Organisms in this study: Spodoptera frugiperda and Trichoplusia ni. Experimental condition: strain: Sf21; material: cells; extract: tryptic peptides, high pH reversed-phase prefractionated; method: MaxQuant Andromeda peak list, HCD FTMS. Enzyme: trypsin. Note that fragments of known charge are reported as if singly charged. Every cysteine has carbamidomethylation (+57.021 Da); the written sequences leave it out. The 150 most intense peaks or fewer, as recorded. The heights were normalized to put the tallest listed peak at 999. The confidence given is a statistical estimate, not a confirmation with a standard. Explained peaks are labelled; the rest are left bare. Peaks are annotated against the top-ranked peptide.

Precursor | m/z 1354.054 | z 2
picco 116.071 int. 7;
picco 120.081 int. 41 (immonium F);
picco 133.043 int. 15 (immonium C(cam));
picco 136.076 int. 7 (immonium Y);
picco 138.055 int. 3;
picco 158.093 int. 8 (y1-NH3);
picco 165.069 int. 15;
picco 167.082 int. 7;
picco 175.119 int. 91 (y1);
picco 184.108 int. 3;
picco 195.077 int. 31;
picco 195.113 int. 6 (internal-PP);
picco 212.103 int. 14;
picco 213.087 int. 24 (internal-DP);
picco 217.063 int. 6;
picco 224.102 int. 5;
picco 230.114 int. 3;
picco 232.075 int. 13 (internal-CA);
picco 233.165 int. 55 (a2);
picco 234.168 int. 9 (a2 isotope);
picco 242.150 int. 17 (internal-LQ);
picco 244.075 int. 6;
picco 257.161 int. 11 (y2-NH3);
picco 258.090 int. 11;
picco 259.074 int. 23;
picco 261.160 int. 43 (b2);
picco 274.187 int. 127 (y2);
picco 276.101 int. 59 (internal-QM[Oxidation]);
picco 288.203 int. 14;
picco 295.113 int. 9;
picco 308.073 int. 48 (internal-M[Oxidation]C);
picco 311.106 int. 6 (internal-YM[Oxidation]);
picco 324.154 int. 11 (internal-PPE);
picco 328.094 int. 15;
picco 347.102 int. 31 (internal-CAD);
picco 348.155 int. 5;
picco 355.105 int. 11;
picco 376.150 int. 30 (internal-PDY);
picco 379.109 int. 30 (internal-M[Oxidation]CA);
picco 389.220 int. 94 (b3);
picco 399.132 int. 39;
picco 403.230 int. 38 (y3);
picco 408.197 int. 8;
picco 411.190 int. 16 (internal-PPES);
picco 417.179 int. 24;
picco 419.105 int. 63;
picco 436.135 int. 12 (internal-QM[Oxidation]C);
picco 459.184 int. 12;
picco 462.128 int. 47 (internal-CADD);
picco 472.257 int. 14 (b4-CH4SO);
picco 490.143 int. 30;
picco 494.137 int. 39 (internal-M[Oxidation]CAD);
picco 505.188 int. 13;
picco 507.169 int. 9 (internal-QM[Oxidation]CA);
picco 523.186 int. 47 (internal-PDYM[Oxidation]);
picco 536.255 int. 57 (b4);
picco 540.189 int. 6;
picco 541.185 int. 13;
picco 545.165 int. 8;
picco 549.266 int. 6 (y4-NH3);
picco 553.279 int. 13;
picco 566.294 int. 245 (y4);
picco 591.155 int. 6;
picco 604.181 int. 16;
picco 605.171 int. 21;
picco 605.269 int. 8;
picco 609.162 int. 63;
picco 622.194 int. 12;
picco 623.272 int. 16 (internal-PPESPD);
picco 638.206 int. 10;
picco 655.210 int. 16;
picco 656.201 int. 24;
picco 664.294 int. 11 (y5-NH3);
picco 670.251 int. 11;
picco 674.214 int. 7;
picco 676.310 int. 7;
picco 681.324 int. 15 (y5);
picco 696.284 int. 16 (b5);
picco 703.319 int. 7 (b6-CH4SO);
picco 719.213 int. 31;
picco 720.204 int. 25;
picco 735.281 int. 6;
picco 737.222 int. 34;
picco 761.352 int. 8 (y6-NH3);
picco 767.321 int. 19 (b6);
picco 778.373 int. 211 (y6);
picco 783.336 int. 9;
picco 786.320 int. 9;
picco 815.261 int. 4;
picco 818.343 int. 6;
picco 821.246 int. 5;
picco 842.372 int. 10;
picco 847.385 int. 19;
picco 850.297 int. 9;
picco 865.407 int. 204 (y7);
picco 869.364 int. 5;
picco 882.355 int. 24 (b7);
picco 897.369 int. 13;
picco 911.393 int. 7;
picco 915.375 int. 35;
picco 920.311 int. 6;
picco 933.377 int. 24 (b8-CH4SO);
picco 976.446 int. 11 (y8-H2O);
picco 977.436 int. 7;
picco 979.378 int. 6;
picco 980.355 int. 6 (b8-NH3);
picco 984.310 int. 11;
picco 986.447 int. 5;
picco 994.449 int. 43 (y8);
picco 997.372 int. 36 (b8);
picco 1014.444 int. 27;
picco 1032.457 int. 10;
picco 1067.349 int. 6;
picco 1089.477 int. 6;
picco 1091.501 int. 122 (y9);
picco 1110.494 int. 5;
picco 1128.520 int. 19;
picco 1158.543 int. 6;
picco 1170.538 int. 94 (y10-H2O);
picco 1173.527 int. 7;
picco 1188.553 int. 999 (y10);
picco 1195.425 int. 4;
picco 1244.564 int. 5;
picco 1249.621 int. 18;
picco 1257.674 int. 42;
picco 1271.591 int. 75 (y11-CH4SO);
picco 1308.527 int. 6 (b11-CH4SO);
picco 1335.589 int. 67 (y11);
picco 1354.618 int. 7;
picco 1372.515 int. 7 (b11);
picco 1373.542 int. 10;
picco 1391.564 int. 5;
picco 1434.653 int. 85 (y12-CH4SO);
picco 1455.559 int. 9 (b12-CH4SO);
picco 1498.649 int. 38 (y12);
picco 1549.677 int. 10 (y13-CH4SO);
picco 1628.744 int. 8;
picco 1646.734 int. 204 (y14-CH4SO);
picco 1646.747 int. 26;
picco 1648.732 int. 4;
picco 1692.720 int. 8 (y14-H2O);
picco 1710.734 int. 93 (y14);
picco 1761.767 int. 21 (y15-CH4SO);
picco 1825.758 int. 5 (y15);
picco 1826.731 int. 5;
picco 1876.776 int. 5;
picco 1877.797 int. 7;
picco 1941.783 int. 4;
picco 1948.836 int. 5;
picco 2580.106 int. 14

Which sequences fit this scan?
FLQM[Oxidation]CADDPDYM[Oxidation]PPESPDYEVR
Confidence in the match: almost certain, 99%
Other candidates: -

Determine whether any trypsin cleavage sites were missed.
Missed sites: 0.

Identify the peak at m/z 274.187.
m/z 274.187 = y2; the last 2 residues (VR), charge 1+.

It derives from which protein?
2-oxoglutarate dehydrogenase, mitochondrial (LOC118281649, A0A9R0F0T0, Spodoptera frugiperda), residues 810 to 831; it is shared, with other genes numbering 1.

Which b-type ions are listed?
b2, b3, b4, b5, b6, b7, b8 and b11.